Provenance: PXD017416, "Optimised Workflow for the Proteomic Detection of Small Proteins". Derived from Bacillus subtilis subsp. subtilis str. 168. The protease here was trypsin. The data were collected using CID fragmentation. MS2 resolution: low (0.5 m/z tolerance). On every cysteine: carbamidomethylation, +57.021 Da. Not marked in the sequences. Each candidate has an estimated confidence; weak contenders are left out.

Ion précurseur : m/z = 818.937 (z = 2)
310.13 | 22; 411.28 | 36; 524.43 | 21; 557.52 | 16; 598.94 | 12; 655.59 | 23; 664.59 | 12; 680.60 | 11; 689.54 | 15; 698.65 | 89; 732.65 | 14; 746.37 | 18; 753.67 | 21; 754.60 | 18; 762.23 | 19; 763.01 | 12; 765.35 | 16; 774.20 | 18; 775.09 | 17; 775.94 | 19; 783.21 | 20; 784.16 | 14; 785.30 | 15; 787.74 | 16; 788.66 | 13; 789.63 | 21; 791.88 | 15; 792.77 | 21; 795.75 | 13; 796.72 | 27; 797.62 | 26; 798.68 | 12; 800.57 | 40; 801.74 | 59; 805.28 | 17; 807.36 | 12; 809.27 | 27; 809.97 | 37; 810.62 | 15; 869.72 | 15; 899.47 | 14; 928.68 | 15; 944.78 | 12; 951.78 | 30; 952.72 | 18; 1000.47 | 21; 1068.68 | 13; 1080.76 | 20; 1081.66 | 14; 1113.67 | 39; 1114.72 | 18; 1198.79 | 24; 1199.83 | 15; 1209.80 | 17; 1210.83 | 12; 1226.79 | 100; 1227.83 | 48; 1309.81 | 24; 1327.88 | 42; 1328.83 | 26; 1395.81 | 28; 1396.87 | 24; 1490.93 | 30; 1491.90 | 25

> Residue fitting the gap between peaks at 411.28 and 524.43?
A difference of 113.15 is observed; it matches leucine or isoleucine (L/I), residue mass 113.08.

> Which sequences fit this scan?
#1 LQWEEGRTIITYK (99%)

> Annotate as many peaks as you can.
- y2, 310.13
- y3, 411.28
- y4, 524.43
- b4, 557.52
- y11++, 698.65
- parent-H2O++, 809.97
- b7, 899.47
- y8, 951.78
- y8 isotope, 952.72
- b8, 1000.47
- y9, 1080.76
- y9 isotope, 1081.66
- b9, 1113.67
- b9 isotope, 1114.72
- y10, 1209.80
- y10 isotope, 1210.83
- b10, 1226.79
- b10 isotope, 1227.83
- b11-H2O, 1309.81
- b11, 1327.88
- b11 isotope, 1328.83
- y11, 1395.81
- y11 isotope, 1396.87
- b12, 1490.93
- b12 isotope, 1491.90